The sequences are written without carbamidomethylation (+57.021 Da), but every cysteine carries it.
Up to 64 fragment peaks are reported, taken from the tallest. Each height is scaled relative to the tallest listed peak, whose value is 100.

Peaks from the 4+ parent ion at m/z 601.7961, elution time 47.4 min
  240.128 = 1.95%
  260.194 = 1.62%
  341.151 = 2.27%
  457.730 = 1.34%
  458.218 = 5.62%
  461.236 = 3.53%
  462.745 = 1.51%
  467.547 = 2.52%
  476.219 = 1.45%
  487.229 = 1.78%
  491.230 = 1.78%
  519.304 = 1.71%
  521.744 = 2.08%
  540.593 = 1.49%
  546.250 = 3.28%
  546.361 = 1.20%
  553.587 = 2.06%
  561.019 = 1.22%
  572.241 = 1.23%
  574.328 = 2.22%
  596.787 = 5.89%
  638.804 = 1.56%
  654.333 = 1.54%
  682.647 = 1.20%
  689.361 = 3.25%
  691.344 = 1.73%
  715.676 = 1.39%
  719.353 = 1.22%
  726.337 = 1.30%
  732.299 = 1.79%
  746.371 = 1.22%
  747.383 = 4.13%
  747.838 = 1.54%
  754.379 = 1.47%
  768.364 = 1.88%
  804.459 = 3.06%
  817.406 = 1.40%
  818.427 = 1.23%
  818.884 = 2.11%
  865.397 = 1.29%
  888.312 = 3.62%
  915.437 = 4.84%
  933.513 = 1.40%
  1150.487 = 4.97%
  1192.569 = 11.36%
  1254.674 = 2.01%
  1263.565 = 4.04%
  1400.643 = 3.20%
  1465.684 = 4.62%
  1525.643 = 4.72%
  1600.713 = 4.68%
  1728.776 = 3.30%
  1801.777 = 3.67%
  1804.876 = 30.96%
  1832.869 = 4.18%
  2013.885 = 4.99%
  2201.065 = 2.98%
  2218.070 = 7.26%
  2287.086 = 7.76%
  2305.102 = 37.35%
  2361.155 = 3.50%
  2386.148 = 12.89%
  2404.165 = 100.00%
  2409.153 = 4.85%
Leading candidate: VSEQKPVTAGDLHAEGAMTALLK plus a calcium ion in place of two protons (+37.947 Da), site not determined, 90%
Precursor neutral mass: 2403.155 Da
Peak annotations:
  260.194 y2
  467.547 b13+++
  491.230 b14+++
  546.250 y16+++
  654.333 y19+++
  715.676 b21+++
  768.364 y15++
  804.459 y8
  818.884 y16++
  933.513 y9
  1150.487 b11
  1254.674 y12
  1263.565 b12
  1400.643 b13
  1600.713 b15
  1728.776 b17
  1832.869 y18
  2013.885 b20-H2O
  2201.065 y21-NH3
  2218.070 y21
  2287.086 y22-H2O
  2305.102 y22
  2404.165 parent

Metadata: The protease here was trypsin.